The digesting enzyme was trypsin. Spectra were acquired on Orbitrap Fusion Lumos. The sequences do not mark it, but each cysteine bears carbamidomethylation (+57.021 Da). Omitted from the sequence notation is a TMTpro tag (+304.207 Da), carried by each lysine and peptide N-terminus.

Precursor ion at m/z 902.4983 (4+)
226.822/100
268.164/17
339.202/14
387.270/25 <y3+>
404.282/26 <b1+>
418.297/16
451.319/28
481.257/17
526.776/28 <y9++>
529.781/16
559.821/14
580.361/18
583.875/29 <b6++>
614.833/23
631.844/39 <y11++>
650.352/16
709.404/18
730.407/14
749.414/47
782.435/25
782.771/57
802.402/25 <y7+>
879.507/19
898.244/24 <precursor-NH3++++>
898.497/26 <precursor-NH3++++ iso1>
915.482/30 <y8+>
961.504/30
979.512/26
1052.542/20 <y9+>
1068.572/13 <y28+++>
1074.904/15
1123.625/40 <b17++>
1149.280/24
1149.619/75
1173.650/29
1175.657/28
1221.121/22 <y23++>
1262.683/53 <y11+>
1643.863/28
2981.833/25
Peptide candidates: {"VTGATKPATMETGLTVGVPLHINEGDVLR with a sodium ion in place of a proton (+21.982 Da) (unlocalised)": "weak"}
Neutral mass: 3605.964 Da